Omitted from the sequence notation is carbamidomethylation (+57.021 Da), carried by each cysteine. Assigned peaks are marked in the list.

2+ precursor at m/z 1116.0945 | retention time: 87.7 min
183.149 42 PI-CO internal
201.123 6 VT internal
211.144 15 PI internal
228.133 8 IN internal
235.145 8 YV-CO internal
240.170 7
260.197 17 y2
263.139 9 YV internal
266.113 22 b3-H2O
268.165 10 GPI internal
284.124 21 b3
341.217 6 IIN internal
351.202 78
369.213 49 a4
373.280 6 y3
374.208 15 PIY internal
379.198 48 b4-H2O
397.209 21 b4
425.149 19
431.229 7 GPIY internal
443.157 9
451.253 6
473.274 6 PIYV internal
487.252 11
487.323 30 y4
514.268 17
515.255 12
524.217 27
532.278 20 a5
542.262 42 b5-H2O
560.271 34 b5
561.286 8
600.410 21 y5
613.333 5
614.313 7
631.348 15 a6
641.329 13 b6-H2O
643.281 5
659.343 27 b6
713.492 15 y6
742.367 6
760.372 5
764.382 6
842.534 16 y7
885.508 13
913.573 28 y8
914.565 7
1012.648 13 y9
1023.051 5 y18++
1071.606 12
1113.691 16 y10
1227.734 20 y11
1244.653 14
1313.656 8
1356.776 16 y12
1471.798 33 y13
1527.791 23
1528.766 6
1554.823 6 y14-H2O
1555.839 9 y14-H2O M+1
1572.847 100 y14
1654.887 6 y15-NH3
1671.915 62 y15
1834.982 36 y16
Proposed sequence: EGPIYVTDENTVAEIINILK [high, 99%]
Formula: C100H163N23O34 | Calculated monoisotopic mass: 2230.1733 Da | Bonds covered: 17 of 19 | Source protein: Copper homeostasis protein cutC homolog (PSYICH_LOCUS288, A0A9P0CGB6) | Taxon: Psylliodes chrysocephalus

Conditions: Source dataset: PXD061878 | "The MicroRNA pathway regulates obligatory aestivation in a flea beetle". Sample origin: Psylliodes chrysocephalus. The sample: material: whole body, adult females (pool of 4). Enzyme used for proteolysis: trypsin. Spectra from Q Exactive, fragmentation method HCD.